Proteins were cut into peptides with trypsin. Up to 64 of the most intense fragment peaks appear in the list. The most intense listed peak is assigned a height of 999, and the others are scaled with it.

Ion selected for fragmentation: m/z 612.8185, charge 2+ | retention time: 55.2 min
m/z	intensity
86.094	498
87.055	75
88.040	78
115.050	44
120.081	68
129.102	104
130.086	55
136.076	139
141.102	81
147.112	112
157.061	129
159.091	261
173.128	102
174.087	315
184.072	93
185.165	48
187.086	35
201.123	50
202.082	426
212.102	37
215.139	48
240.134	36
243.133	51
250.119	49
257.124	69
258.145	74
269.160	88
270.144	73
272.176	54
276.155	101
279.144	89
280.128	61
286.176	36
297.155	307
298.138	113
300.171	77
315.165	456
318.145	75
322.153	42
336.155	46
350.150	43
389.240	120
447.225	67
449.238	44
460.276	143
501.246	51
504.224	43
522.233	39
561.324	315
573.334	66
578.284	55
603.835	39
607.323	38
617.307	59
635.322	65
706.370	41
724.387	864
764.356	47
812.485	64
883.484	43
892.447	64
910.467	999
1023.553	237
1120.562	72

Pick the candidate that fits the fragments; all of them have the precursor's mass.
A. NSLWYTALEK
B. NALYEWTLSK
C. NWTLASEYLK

NSLWYTALEK, option A. Matched ions (b and y): 11 for A, 1 for B and 1 for C.

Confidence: 99%
Ions assigned: a1 = 87.06, y1-H2O = 129.10, y1-NH3 = 130.09, imm Y = 136.08, y1 = 147.11, imm W = 159.09, internal-SL-CO = 173.13, a2 = 174.09, b2-H2O = 184.07, internal-SL = 201.12, b2 = 202.08, internal-LE-CO = 215.14, internal-LE = 243.13, y2-H2O = 258.15, internal-LW-CO = 272.18, y2 = 276.16, internal-TAL = 286.18, b3-H2O = 297.16, b3-NH3 = 298.14, internal-LW = 300.17, b3 = 315.17, internal-YTA-H2O = 318.15, internal-WY-CO = 322.15, internal-YTA = 336.16, internal-WY = 350.15, y3 = 389.24, y7-NH3++ = 447.23, internal-YTAL = 449.24, y4 = 460.28, b4 = 501.25, internal-WYTA = 522.23, y5 = 561.32, y6 = 724.39, y7 = 910.47, y8 = 1023.55